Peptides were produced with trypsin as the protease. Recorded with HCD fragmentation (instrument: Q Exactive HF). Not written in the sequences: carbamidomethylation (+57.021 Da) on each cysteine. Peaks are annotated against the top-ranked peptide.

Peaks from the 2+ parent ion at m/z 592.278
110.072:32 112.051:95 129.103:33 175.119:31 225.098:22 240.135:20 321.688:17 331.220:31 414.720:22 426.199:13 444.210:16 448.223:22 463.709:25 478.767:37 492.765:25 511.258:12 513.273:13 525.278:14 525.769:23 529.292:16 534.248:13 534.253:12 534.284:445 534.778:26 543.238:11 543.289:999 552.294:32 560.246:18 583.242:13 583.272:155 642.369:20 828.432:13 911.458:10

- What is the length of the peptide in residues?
  9 residues long.

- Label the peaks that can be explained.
  y1+ (175.119); y2+ (331.220); y7++ (463.709); b4+ (444.210); y5-H3PO4+ (642.369); y5-H3PO4++ (321.688); y7-H3PO4+ (828.432); y7-H3PO4++ (414.720); y8-H3PO4++ (478.767); b2-H2O+ (240.135); b4-H2O+ (426.199); b8-H3PO4+ (911.458); precursor-H3PO4++ (543.289); precursor-H2O++ (583.272)

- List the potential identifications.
  EKADS(+79.97)IERR (99%)

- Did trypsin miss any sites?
  2, after K2 and R8.

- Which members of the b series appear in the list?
  b4.